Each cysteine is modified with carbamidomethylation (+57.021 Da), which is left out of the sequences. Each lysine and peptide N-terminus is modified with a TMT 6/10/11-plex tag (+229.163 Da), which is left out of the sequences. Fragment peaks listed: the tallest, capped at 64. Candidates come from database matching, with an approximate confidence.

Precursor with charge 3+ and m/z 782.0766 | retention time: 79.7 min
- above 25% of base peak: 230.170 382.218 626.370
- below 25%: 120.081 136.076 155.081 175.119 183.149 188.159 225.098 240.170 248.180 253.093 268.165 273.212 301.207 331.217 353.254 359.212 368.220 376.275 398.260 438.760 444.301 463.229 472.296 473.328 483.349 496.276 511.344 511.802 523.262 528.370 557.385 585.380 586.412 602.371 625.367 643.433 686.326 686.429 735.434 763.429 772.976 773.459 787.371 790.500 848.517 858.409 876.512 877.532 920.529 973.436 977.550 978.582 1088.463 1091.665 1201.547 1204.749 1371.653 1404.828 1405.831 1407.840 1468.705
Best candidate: APIDHLPGLIDDATYFNSR [high]
Calculated monoisotopic mass: 2343.2062 Da
Bonds covered: 15 of 18
Source protein: Hemocyanin type 1 (A0A7R6RYX0)
Protein positions: 1364-1382
Peptide ends: one end was not made by the enzyme
Stretches of unproven order: G8-L9, F16-S18
Fragment matches: y1 (175.119), y4 (523.262), y5 (686.326), y6 (787.371), y7 (858.409), y8 (973.436), y9 (1088.463), y10 (1201.547), y12 (1371.653), y13 (1468.705), b1 (301.207), b2 (398.260), b3 (511.344), b4 (626.370), b5 (763.429), b5 2+ (382.218), b6 (876.512), b6 2+ (438.760), a1 (273.212), a3 (483.349), a5 (735.434), a6 (848.517), int(PG) (155.081), int(DH-CO) (225.098), int(DH) (253.093), int(LPG) (268.165), int(PIDH) (463.229), int(PGLID) (496.276), immonium F (120.081), immonium Y (136.076), cleaved tag (230.170)

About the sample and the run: The sample was obtained from Haliotis discus hannai. Conditions of this sample: run type: fraction series; material: cerebral ganglion; time of day: 00:00 (group D) and 12:00 (group L) mixed in TMT set. Digest: trypsin. Instrument = LTQ FT; fragmentation = HCD.